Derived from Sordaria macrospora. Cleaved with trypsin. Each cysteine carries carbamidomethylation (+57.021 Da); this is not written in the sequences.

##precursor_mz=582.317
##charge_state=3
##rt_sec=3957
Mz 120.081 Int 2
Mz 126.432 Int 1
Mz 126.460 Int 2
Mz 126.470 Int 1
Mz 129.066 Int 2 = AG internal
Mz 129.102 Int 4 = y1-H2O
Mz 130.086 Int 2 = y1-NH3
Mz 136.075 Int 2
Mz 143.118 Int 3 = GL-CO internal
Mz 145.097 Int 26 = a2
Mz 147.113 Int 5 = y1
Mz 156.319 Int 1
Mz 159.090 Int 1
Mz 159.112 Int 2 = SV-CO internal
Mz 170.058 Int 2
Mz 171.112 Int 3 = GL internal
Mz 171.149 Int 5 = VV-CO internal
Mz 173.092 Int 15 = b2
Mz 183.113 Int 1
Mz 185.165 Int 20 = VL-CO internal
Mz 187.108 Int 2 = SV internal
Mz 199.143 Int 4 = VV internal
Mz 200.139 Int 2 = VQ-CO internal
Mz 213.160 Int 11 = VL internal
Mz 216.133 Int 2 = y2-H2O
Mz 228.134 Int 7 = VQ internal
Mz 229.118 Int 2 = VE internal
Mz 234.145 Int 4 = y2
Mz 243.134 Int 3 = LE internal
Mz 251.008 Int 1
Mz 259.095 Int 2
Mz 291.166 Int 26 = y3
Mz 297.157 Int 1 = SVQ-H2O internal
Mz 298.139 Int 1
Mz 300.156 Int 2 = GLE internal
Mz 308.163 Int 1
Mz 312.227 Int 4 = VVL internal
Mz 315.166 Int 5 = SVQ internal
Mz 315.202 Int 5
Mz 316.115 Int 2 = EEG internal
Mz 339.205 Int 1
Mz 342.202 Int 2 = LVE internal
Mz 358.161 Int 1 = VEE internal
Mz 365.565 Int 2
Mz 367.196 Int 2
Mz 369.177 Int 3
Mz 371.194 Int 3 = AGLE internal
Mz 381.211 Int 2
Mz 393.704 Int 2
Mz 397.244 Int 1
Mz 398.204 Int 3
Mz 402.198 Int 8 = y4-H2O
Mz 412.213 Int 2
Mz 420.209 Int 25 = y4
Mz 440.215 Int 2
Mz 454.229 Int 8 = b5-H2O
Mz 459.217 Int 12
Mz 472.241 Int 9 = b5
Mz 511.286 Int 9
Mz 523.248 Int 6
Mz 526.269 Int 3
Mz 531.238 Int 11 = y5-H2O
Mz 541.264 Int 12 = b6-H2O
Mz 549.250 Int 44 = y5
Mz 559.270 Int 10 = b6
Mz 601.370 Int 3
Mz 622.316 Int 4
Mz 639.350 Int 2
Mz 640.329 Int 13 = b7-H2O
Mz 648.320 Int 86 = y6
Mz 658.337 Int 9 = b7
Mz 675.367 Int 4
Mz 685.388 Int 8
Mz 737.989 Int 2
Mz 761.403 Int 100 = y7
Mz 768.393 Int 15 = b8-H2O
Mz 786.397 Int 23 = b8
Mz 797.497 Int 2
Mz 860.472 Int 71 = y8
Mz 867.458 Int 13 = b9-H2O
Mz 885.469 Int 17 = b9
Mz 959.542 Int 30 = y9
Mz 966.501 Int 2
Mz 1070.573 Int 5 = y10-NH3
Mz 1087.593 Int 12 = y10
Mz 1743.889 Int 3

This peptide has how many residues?
17 residues in total.

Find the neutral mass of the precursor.
From (m/z − 1.00728) × 3 we get 1743.929 Da.

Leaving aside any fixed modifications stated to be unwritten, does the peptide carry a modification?
No modification to report.

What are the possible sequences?
TAGLESVQVVLVEEGSK
ID confidence: 99%

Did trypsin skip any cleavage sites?
There are none.

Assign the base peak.
The peak at m/z 761.403 comes from y7, that is, the last 7 residues (LVEEGSK), charge 1+.

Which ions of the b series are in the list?
b2, b5, b6, b7, b8 and b9.

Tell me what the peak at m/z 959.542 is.
The peak at m/z 959.542 is the ion y9, which here means the last 9 residues (VVLVEEGSK), charge 1+.